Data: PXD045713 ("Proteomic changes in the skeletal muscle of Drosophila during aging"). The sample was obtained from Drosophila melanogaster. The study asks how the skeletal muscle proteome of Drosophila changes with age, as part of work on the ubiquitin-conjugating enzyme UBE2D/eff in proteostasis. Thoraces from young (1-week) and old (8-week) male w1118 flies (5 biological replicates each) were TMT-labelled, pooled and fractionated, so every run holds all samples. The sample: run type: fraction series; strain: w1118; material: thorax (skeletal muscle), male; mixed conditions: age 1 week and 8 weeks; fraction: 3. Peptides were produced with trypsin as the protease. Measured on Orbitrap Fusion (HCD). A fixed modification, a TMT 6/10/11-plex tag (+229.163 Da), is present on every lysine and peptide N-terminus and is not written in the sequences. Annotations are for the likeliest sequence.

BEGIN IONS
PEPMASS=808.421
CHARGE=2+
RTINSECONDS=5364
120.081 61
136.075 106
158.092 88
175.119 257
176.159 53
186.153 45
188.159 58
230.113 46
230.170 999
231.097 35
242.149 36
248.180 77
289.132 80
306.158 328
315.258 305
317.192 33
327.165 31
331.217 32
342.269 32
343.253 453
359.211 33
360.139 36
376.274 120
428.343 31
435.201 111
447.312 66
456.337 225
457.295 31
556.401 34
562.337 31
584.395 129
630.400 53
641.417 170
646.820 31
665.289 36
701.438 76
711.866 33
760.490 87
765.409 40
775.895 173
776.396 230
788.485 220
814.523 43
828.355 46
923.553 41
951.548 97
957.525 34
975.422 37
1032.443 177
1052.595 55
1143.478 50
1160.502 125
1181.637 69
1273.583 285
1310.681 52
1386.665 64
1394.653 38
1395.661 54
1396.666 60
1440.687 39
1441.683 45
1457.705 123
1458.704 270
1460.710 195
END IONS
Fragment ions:
175.119 → y1+ +R
306.158 → y2+ +M
435.201 → y3+ +E
665.289 → y5+ +TE
828.355 → y6+ +Y
975.422 → y7+ +F
1032.443 → y8+ +G
1160.502 → y9+ +Q
1273.583 → y10+ +L
343.253 → b1+ +I
456.337 → b2+ +L
584.395 → b3+ +Q
641.417 → b4+ +G
788.485 → b5+ +F
951.548 → b6+ +Y
1052.595 → b7+ +T
1181.637 → b8+ +E
1310.681 → b9+ +E
158.092 → y1-NH3+
289.132 → y2-NH3+
1143.478 → y9-NH3+
315.258 → a1+
428.343 → a2+
556.401 → a3+
760.490 → a5+
923.553 → a6+
231.097 → int TE
242.149 → int LQ
360.139 → int TEE
120.081 → F immonium
136.075 → Y immonium
230.170 → whole tag
Best candidate: ILQGFYTEEMR
How sure: 0.99
Modified residues: only the fixed ones; Chemical formula: C70[13C]4H115N16[15N]O21S; Theoretical neutral mass: 1614.8279 Da; Matched intensity: 68%; Backbone bonds with an ion: 10 of 10; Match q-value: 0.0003; Order not shown by the fragments: none